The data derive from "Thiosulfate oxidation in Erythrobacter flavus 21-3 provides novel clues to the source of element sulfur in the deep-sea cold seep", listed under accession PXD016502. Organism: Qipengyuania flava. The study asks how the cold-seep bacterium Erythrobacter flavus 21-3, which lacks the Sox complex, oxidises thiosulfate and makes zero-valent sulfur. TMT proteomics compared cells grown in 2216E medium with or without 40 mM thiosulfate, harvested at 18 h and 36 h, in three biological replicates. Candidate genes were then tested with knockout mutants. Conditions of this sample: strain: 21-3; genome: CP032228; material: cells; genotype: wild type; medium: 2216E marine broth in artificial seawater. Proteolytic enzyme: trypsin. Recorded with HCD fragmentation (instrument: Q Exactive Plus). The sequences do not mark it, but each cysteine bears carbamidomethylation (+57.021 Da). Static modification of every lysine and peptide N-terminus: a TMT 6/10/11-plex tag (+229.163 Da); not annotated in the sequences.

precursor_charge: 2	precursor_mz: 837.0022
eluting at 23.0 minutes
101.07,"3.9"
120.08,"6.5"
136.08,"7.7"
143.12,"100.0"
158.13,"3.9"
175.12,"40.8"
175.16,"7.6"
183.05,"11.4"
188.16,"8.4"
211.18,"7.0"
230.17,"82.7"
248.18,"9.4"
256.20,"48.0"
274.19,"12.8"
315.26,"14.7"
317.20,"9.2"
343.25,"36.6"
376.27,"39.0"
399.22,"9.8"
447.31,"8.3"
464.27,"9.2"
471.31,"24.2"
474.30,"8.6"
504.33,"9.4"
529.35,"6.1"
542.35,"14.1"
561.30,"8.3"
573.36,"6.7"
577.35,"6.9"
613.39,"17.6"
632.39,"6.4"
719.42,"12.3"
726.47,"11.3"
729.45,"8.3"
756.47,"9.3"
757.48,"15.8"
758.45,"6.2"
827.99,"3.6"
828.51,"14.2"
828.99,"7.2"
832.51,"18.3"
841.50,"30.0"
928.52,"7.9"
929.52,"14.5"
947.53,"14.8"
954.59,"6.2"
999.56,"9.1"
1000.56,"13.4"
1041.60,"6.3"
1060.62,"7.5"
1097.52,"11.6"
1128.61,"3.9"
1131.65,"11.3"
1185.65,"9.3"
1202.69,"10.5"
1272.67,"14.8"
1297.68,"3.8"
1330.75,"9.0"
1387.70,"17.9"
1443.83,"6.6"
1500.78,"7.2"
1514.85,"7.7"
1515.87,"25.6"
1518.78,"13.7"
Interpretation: LQAAIDLSQQK (confidence 99%)
Elemental formula: C68[13C]8H131N17[15N]2O22
Theoretical neutral mass: 1671.9925 Da
Precursor mass error: -1.6 ppm
Share of listed intensity explained: 42%
Source protein: Argininosuccinate synthase (argG, A0A5P6NDI9)
Position in protein: 330-340
Taxon: Qipengyuania flava
Precursor neutral mass: 1671.990 Da
Ions assigned: {"intact tag": 230.17, "y(1)": 376.27, "b(1)": 343.25, "b(6)": 841.50, "b(2)": 471.31, "y(5)": 832.51, "b(4)": 613.39, "y(6)": 947.53, "a(1)": 315.26, "y(6)-H2O": 929.52, "b(3)": 542.35, "y(4)": 719.42, "b(5)": 726.47, "y(8)": 1131.65, "y(9)": 1202.69, "y(2)": 504.33, "y(10)": 1330.75, "y(7)": 1060.62, "y(3)": 632.39, "b(8)": 1041.60, "b(7)": 954.59, "Q immonium": 101.07, "parent-H2O²⁺": 827.99}